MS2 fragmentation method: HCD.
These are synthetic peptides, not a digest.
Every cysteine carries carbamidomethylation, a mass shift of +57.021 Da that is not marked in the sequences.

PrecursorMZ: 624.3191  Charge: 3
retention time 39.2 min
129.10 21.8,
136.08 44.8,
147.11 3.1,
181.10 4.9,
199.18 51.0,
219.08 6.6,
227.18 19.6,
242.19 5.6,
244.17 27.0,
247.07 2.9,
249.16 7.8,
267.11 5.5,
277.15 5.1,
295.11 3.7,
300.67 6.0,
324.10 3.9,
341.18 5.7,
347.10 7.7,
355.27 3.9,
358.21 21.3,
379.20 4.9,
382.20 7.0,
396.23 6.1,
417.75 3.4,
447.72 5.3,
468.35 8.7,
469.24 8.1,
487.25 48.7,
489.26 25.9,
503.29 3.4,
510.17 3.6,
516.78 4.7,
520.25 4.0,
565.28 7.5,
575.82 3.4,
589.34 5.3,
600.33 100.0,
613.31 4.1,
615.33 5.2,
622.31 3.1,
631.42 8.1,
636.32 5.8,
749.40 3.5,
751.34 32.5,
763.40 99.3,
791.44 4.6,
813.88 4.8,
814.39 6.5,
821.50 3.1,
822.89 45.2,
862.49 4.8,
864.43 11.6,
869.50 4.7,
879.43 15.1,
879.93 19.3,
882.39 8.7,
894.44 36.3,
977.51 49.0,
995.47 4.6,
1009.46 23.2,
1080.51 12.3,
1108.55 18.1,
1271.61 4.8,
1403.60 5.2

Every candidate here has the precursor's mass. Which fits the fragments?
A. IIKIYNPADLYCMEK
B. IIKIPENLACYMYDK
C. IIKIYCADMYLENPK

C = IIKIYCADMYLENPK. How many b and y ions match? 8 for A, 7 for B and 28 for C.

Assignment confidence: secure
Peak labels: 129.10 y1-H2O, 136.08 immonium Y, 147.11 y1, 199.18 a2, 219.08 int(DM-CO), 227.18 b2, 242.19 int(IK), 244.17 y2, 247.07 int(DM), 249.16 int(IY-CO), 267.11 int(MY-CO), 277.15 int(IY), 295.11 int(MY), 300.67 y5 2+, 324.10 int(YC), 341.18 y3-NH3, 347.10 int(CAD), 355.27 b3, 358.21 y3, 382.20 y6 2+, 396.23 b6 2+, 447.72 y7 2+, 468.35 b4, 469.24 y4-H2O, 487.25 y4, 489.26 b8 2+, 510.17 int(YCAD), 565.28 int(KIYC), 600.33 y5, 631.42 b5, 636.32 b10 2+, 763.40 y6, 791.44 b6, 813.88 y13-H2O 2+, 814.39 b13 2+, 822.89 y13 2+, 862.49 b7, 879.43 y14 2+, 879.93 y14 2+ iso1, 894.44 y7, 977.51 b8, 1009.46 y8, 1080.51 y9, 1108.55 b9, 1271.61 b10, 1403.60 y11